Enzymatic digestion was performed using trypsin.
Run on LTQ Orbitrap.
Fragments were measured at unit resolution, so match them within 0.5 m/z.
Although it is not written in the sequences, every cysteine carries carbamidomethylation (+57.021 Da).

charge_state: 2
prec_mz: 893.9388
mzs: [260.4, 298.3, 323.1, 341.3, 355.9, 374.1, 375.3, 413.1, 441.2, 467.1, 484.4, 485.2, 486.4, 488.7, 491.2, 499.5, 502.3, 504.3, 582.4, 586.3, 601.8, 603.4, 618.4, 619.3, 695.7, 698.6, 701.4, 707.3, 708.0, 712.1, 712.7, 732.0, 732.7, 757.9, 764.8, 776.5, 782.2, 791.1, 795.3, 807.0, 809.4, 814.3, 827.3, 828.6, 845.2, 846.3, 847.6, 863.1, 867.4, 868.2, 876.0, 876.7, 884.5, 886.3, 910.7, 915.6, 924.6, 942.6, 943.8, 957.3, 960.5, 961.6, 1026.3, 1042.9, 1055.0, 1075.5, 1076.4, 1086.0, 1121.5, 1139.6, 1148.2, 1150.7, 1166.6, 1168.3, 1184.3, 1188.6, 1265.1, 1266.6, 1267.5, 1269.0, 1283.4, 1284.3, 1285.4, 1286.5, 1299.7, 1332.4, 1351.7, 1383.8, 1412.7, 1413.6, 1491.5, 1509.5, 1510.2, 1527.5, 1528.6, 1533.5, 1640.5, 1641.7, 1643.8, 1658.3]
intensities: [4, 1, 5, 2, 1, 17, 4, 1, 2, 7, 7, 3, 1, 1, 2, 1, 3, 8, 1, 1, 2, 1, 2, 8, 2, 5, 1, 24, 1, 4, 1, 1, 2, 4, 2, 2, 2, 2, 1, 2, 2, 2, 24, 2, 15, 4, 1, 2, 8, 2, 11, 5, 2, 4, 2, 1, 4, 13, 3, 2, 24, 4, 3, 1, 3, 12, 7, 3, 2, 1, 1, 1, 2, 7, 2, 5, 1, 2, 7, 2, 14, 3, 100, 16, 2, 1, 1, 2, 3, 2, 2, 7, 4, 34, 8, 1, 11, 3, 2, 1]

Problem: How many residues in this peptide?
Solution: Residues: 16.

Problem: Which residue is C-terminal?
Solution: Lysine, i.e. K.

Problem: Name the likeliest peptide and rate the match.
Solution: GSNDKPIDDLIDEDLK (confidence 99%)

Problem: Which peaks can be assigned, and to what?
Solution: {"1285.4": "y11", "1527.5": "b14", "960.5": "y8", "827.3": "b8", "707.3": "y12^2+", "374.1": "b4", "1286.5": "y11 isotope", "845.2": "y7", "1283.4": "b12", "1075.5": "y9", "1640.5": "b15", "504.3": "y4", "619.3": "y5", "1509.5": "b14-H2O", "1168.3": "b11", "1076.4": "y9 isotope", "1267.5": "y11-H2O", "1188.6": "y10", "961.6": "y8 isotope", "846.3": "y7 isotope", "1284.3": "b12 isotope", "1412.7": "b13", "502.3": "b5", "1266.6": "b12-NH3"}

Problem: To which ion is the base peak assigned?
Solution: The peak at m/z 1285.4 is the ion y11, which here means the last 11 residues (PIDDLIDEDLK), charge 1+.

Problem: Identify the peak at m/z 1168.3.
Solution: It is b11 at m/z 1168.3: the first 11 residues (GSNDKPIDDLI), charge 1+.